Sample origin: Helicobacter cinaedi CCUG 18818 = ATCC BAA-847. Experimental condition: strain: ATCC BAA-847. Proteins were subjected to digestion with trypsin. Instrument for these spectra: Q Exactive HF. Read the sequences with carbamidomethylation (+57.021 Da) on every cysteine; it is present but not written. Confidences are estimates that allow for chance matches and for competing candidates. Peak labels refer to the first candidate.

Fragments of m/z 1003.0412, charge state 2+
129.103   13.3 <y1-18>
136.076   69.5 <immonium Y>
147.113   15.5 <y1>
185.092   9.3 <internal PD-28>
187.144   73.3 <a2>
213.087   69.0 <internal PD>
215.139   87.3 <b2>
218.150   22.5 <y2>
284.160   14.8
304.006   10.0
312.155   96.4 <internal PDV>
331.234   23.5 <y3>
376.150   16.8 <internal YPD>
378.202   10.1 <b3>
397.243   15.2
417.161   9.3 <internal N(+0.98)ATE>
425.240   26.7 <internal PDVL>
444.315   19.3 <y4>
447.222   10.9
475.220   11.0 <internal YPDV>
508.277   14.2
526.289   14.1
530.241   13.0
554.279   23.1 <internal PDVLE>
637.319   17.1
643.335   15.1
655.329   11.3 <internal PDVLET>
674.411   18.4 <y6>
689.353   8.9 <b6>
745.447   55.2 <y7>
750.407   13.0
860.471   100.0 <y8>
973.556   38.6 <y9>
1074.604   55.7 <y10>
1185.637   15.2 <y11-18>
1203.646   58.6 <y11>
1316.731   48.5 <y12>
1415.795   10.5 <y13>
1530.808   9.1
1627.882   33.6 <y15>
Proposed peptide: TLYPDVLETLN(+0.98)ATEILAK
Match confidence: near certain, 99%
Mods: deamidation on N11
Molecular formula: C91H149N19O31
Calculated mass: 2004.0667 Da
Backbone bonds with an ion: 14 of 17
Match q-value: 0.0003
Taxon: Helicobacter cinaedi
Neutral mass: 2004.068 Da